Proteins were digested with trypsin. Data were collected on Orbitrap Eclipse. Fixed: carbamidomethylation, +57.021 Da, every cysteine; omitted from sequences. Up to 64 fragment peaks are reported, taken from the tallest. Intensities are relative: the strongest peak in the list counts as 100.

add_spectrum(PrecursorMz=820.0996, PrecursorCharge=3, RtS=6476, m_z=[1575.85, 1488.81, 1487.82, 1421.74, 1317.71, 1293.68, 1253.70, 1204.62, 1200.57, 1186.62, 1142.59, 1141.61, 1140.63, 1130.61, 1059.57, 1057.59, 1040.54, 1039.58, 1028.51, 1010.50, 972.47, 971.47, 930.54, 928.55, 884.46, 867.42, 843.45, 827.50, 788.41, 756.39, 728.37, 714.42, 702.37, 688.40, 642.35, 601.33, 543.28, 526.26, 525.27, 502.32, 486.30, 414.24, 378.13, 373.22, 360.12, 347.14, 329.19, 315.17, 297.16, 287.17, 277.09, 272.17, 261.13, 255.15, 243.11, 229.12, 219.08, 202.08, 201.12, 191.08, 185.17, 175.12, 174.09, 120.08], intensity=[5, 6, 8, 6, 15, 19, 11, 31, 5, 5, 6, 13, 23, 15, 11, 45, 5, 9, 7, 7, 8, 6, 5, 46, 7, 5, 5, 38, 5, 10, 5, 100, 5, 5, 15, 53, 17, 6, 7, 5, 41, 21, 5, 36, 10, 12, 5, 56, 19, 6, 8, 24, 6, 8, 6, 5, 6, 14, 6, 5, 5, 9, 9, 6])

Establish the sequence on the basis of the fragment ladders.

Precursor: m/z 820.0996; charge: 3+; neutral mass: 2457.277 Da.

With water plus a proton (19.018) as the starting point, the y ladder from the C-terminus reads:
y1 175.12: +156.10 = R
y2 272.17: +97.05 = P
y3 373.22: +101.05 = T
y4 486.30: +113.08 = L/I
y5 601.33: +115.03 = D
y6 714.42: +113.09 = L/I
y7 827.50: +113.08 = L/I
y8 928.55: +101.05 = T
y9 1057.59: +129.04 = E
y10 1204.62: +147.03 = M(+15.99)
y11 1317.71: +113.09 = L/I
y13 1487.82: +170.11 = possibly A + V, or G + L/I (order not shown)
Whole peptide (MH+) minus the last y ion: 970.46 = an unassigned stretch

b ions read from the N-terminal end; the starting point is a proton (1.007):
b2 202.08: +201.07 = possibly N + S (order not shown)
b3 315.17: +113.09 = L/I
b4 414.24: +99.07 = V
b5 543.28: +129.04 = E
b6 642.35: +99.07 = V
b7 756.39: +114.04 = N
b9 971.47: +215.08 = possibly N + T, or Q + S (order not shown)

That gives <201.07>LVEVN<215.08><170.11>LM(+15.99)ETLLDLTPR; these steps do not settle the rest. Read L as L or I.

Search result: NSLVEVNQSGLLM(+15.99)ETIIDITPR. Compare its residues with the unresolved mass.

- NS: calculated 201.075, observed 201.07
- QS: calculated 215.091, observed 215.08
- GL: calculated 170.106, observed 170.11
The whole peptide comes to 2457.278 Da, against 2457.277 measured.

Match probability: 99%
Peak assignments: 174.09: a2, 175.12: y1, 201.12: int(SL), 202.08: b2, 229.12: int(VE), 243.11: int(NQ), 255.15: y2-NH3, 261.13: int(LM(+15.99)), 272.17: y2, 277.09: int(M(+15.99)E), 287.17: a3, 297.16: b3-H2O, 315.17: b3, 360.12: int(M(+15.99)ET-H2O), 373.22: y3, 378.13: int(M(+15.99)ET), 414.24: b4, 486.30: y4, 525.27: b5-H2O, 526.26: b5-NH3, 543.28: b5, 601.33: y5, 642.35: b6, 714.42: y6, 756.39: b7, 827.50: y7, 867.42: b8-NH3, 928.55: y8, 971.47: b9, 1039.58: y9-H2O, 1057.59: y9, 1140.63: y10-CH4SO, 1186.62: y10-H2O, 1204.62: y10, 1253.70: y11-CH4SO, 1317.71: y11, 1487.82: y13